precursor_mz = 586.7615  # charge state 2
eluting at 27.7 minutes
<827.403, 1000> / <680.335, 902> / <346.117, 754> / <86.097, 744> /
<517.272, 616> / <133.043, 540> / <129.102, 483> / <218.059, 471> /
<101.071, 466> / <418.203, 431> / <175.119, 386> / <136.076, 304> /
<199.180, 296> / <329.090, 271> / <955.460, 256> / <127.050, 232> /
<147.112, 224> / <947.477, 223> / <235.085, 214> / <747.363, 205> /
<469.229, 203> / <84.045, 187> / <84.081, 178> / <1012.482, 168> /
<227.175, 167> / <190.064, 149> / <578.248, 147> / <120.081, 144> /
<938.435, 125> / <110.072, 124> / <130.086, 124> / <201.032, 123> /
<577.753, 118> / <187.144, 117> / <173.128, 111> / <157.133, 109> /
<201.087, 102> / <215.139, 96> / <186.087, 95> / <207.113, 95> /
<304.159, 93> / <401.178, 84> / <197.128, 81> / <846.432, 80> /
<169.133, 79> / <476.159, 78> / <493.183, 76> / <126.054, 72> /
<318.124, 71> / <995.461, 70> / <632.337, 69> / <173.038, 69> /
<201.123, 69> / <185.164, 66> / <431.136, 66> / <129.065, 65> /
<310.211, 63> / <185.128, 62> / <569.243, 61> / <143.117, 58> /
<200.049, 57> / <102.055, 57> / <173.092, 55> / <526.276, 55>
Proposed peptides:
1) C[Carbamidomethyl]GQFYVNER (firm, 99%)
Modified residues: carbamidomethylation on C1 | Chemical formula: C50H73N15O16S | Explained intensity: 62% | Bond coverage: 8 of 8 | Measured neutral mass: 1171.508 Da
Fragment assignments: immonium E-H2O at 84.045 | immonium Q at 101.071 | immonium E at 102.055 | immonium F at 120.081 | a1 at 133.043 | immonium Y at 136.076 | y1 at 175.119 | internal GQ at 186.087 | a2 at 190.064 | b2-H2O at 200.049 | b2 at 218.059 | y2 at 304.159 | a3 at 318.124 | b3-NH3 at 329.090 | b3 at 346.117 | y3-NH3 at 401.178 | y3 at 418.203 | y7-H2O(2+) at 469.229 | b4-NH3 at 476.159 | b4 at 493.183 | y4 at 517.272 | p-H2O(2+) at 577.753 | p-NH3(2+) at 578.248 | y5 at 680.335 | y6 at 827.403 | y7-NH3 at 938.435 | y7 at 955.460 | y8-NH3 at 995.461 | y8 at 1012.482

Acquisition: For digestion, trypsin was used.